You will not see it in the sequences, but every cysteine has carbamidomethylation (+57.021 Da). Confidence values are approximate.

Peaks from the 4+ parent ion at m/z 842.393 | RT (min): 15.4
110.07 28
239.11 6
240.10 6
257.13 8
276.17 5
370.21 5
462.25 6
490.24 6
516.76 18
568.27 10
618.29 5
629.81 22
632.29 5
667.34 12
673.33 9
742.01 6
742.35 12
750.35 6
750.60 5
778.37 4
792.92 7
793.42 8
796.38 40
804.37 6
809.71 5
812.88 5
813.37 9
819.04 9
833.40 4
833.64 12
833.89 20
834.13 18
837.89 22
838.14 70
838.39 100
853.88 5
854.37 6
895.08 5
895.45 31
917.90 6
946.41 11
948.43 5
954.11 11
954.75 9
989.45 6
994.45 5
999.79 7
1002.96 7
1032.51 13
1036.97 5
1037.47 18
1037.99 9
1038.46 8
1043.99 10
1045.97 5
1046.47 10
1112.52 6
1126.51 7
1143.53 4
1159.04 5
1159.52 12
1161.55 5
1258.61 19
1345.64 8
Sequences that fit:
* QQLHGQEQGHHGQEEQGLSPEHVEVYERT (0.99)
Monoisotopic mass: 3365.5410 Da; Bonds covered: 14 of 28; Protein match: Protamine-2 (PRM2, P04554); Organism: Homo sapiens; Observed mass: 3365.543 Da
Fragment annotation: {"110.07": "immonium H", "239.11": "b2-H2O", "240.10": "b2-NH3", "257.13": "b2", "276.17": "y2", "370.21": "b3", "490.24": "b4-NH3", "516.76": "y8++", "568.27": "y4", "629.81": "y10++", "632.29": "b11-NH3++", "667.34": "y5", "673.33": "y11++", "742.01": "y19+++", "742.35": "y19+++ iso1", "778.37": "y6-H2O", "796.38": "y6", "804.37": "b7-NH3", "837.89": "parent-H2O++++", "838.14": "parent-NH3++++", "838.39": "parent-NH3++++ iso1", "853.88": "b15-NH3++", "854.37": "b15-NH3++ iso1", "895.45": "y7", "917.90": "b16-NH3++", "946.41": "b17-NH3++", "954.11": "y25+++", "989.45": "b9-NH3", "999.79": "y26+++", "1002.96": "b18-NH3++", "1032.51": "y8", "1037.47": "y27+++", "1043.99": "y18++", "1045.97": "b19-H2O++", "1046.47": "b19-NH3++", "1112.52": "y19++", "1126.51": "b10-NH3", "1143.53": "b10", "1159.52": "b21-NH3++", "1161.55": "y9", "1258.61": "y10", "1345.64": "y11"}

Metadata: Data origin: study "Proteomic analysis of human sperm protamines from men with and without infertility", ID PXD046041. Sample species: Homo sapiens. Sample details: material: sperm; extract: acid-extracted protamines, gel bands of protamine 1 and 2. The protein sample was treated with trypsin for digestion. Mass spectrometer: Orbitrap Fusion Lumos.